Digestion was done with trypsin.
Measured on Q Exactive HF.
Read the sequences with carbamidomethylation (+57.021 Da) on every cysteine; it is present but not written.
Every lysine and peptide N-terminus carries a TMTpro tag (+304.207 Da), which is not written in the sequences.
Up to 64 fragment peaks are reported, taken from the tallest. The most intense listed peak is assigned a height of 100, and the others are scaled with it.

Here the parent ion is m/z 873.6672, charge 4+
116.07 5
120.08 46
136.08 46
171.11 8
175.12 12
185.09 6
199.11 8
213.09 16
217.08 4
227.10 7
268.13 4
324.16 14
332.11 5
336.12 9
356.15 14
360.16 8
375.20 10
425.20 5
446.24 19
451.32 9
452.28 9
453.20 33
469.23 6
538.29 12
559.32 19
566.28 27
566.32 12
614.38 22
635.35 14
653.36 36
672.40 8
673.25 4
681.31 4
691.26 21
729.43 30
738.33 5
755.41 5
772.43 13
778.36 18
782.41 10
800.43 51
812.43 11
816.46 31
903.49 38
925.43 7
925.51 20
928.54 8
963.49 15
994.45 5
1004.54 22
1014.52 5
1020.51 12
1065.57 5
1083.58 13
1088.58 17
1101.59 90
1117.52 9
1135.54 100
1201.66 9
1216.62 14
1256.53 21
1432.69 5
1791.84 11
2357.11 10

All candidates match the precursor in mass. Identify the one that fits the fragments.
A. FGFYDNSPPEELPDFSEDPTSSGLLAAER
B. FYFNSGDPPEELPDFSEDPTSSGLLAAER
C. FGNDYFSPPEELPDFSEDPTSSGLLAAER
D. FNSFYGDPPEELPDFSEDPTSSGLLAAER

Choice D, FNSFYGDPPEELPDFSEDPTSSGLLAAER.

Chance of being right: 0.99
Matched peaks: {"Imm-F": 120.08, "Imm-Y": 136.08, "internal-GL": 171.11, "y1": 175.12, "internal-DP-28": 185.09, "internal-PT": 199.11, "internal-DP": 213.09, "internal-SE": 217.08, "internal-PE": 227.10, "internal-PPE": 324.16, "internal-SED": 332.11, "internal-YGD": 336.12, "internal-PEE": 356.15, "internal-PDF": 360.16, "y3": 375.20, "y4": 446.24, "b1": 452.28, "internal-PPEE": 453.20, "internal-PEEL": 469.23, "y5": 559.32, "internal-PPEEL": 566.28, "b2": 566.32, "b3-18": 635.35, "b3": 653.36, "y6": 672.40, "internal-PEELPD": 681.31, "internal-PDFSED": 691.26, "y7": 729.43, "a4": 772.43, "b4-18": 782.41, "b4": 800.43, "y8": 816.46, "y9": 903.49, "b5": 963.49, "y10": 1004.54, "b6": 1020.51, "y11-18": 1083.58, "y11": 1101.59, "b7-18": 1117.52, "b7": 1135.54, "y12": 1216.62, "y14": 1432.69, "y17": 1791.84, "y22": 2357.11}